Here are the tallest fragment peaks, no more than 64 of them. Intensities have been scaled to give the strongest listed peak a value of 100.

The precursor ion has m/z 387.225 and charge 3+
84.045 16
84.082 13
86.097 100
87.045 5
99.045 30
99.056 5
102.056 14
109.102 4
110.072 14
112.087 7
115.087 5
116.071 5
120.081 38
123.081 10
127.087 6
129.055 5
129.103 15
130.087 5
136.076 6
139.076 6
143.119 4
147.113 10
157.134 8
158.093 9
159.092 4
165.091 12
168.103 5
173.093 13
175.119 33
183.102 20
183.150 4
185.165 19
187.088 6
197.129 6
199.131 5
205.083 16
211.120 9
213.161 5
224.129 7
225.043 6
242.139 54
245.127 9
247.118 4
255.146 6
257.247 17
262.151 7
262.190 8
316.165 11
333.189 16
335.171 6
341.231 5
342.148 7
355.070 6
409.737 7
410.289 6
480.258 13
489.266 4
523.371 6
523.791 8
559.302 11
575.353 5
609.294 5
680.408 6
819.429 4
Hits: {"LARPIEFASR": "99%"}
Modified residues: none
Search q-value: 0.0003
Protein match: ATP-dependent DNA helicase RecG (recG, A0A0K2G9Y6)
Organism: Nitrospira moscoviensis
Neutral mass: 1158.653 Da
Residues the ladder does not order: A2-R3, P4-I5
Fragment annotation: 84.05 [immonium E-H2O], 86.10 [immonium L/I], 102.06 [immonium E], 112.09 [immonium R-NH3], 120.08 [immonium F], 157.13 [a(2)], 158.09 [y(1)-NH3], 175.12 [y(1)], 245.13 [y(2)-NH3], 262.15 [y(2)], 316.17 [y(3)-NH3], 333.19 [y(3)], 341.23 [b(3)], 480.26 [y(4)], 523.79 [y(9)++], 609.29 [y(5)], 680.41 [b(6)], 819.43 [y(7)]

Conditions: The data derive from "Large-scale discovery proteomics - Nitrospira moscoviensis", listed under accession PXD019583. Sampled organism(s): Nitrospira moscoviensis. Recorded for this sample: strain: M-1; genome: NZ_CP011801.1; material: cells; medium: NOB mineral salts medium with nitrite; setting: membrane bioreactor, steady state; extract: membrane protein fraction (DDM solubilised). Protease for the digest: trypsin. MS used: Q Exactive.